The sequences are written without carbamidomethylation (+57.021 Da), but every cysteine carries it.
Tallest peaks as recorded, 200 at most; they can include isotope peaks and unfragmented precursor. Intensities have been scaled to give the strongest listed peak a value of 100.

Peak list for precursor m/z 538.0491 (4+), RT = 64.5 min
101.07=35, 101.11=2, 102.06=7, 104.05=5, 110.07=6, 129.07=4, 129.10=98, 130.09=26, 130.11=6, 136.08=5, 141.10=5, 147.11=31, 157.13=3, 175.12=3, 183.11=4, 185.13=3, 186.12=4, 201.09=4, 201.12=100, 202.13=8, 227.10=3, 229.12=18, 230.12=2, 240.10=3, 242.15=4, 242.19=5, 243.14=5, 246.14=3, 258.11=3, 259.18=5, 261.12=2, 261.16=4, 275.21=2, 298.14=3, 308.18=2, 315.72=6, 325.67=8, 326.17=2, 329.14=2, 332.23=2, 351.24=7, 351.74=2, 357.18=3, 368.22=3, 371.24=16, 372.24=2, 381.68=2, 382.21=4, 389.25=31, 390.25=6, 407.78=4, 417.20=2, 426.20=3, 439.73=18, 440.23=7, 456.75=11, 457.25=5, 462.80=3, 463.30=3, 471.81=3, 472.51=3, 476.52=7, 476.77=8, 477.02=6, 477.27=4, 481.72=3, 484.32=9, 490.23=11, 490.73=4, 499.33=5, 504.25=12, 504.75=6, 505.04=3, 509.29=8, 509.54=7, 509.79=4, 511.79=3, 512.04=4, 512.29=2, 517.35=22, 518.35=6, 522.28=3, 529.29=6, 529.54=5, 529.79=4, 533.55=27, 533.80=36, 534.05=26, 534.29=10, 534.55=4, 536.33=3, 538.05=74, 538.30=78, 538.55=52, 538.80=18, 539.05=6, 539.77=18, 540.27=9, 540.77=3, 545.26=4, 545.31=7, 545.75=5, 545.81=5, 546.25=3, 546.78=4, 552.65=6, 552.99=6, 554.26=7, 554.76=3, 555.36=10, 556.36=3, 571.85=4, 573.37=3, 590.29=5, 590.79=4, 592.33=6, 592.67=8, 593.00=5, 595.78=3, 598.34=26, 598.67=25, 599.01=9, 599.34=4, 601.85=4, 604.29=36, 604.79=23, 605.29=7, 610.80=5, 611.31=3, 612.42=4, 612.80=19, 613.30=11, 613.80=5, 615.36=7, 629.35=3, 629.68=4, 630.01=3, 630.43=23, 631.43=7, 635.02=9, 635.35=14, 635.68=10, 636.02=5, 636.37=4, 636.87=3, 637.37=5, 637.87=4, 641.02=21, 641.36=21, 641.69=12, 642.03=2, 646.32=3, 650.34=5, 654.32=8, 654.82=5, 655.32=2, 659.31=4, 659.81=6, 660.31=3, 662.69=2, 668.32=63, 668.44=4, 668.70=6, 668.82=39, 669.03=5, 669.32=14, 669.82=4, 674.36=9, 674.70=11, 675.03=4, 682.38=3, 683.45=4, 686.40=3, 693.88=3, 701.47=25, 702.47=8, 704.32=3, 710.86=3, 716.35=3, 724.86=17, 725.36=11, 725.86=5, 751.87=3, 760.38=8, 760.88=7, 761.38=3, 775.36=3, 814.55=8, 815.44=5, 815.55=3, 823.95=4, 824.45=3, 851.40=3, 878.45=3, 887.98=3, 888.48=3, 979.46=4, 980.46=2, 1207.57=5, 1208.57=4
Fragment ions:
147.11	y1
275.21	y2
332.23	y3
389.25	y4
517.35	y5
259.18	y5 2+
630.43	y6
315.72	y6 2+
701.47	y7
351.24	y7 2+
814.55	y8
407.78	y8 2+
471.81	y9 2+
536.33	y10 2+
571.85	y11 2+
636.37	y12 2+
693.88	y13 2+
552.65	y15 3+
598.34	y16 3+
641.02	y17 3+
509.29	y18 4+
229.12	b2
357.18	b3
650.34	b5
325.67	b5 2+
382.21	b6 2+
878.45	b7
439.73	b7 2+
504.25	b8 2+
539.77	b9 2+
1207.57	b10
604.29	b10 2+
668.32	b11 2+
724.86	b12 2+
760.38	b13 2+
129.10	y1-H2O
130.09	y1-NH3
371.24	y4-H2O
463.30	y9-NH3 2+
595.78	b10-NH3 2+
659.31	b11-H2O 2+
659.81	b11-NH3 2+
716.35	b12-NH3 2+
751.87	b13-NH3 2+
201.12	a2
533.55	precursor-H2O 4+
533.80	precursor-NH3 4+
538.05	precursor 4+
157.13	internal-IA-CO
185.13	internal-IA
186.12	internal-KG
201.09	internal-EA
240.10	internal-EQ-H2O
242.15	internal-LQ
242.19	internal-LK
243.14	internal-KGG
258.11	internal-EQ
329.14	internal-AEQ
522.28	internal-HRLD
101.07	immonium Q
101.11	immonium K
102.06	immonium E
110.07	immonium H
130.11	y1-H2O isotope
202.13	a2 isotope
230.12	b2 isotope
326.17	b5 2+ isotope
351.74	y7 2+ isotope
372.24	y4-H2O isotope
390.25	y4 isotope
440.23	b7 2+ isotope
504.75	b8 2+ isotope
509.54	y18 4+ isotope
509.79	y18 4+ 2nd isotope
518.35	y5 isotope
534.05	precursor-NH3 4+ isotope
534.29	precursor-NH3 4+ 2nd isotope
534.55	precursor-NH3 4+ 3rd isotope
538.30	precursor 4+ isotope
538.55	precursor 4+ 2nd isotope
538.80	precursor 4+ 3rd isotope
540.27	b9 2+ isotope
540.77	b9 2+ 2nd isotope
552.99	y15 3+ isotope
598.67	y16 3+ isotope
599.01	y16 3+ 2nd isotope
599.34	y16 3+ 3rd isotope
604.79	b10 2+ isotope
605.29	b10 2+ 2nd isotope
631.43	y6 isotope
636.87	y12 2+ isotope
641.36	y17 3+ isotope
641.69	y17 3+ 2nd isotope
642.03	y17 3+ 3rd isotope
660.31	b11-NH3 2+ isotope
668.82	b11 2+ isotope
669.32	b11 2+ 2nd isotope
669.82	b11 2+ 3rd isotope
702.47	y7 isotope
725.36	b12 2+ isotope
725.86	b12 2+ 2nd isotope
760.88	b13 2+ isotope
761.38	b13 2+ 2nd isotope
815.55	y8 isotope
1208.57	b10 isotope
ID: DLQHRLDEAEQIALKGGKK [50%]; else DLQHRLDEAEQLALKGGKK [50%]

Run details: Origin (species): Homo sapiens. The protein sample was treated with trypsin for digestion. MS2 fragmentation method: HCD.